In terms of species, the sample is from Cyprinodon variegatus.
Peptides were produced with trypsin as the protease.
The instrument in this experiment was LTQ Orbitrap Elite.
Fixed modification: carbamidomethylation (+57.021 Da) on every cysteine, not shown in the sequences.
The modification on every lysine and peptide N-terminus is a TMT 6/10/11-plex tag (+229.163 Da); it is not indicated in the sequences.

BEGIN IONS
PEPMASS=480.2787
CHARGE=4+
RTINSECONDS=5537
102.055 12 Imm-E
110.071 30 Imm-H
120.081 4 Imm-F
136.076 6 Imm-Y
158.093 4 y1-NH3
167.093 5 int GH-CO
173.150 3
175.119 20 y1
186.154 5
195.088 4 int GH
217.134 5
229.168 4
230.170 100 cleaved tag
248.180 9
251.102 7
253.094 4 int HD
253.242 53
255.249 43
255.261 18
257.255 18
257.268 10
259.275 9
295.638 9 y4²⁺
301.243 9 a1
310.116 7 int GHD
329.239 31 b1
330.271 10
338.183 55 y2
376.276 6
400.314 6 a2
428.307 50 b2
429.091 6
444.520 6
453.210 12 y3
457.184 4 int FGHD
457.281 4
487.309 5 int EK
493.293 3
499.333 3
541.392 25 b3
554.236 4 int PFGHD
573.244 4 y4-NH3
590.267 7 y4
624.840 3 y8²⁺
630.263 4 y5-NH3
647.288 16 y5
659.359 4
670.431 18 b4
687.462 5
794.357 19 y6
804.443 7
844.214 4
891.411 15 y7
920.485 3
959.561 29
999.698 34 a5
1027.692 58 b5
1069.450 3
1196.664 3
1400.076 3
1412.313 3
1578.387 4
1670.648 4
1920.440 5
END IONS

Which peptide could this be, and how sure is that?
VVLEKPFGHDYR
Est. probability: 0.99
Lower-ranked matches: none

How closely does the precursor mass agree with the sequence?
By calculation the m/z is 480.2792, which means an error of -1.1 ppm.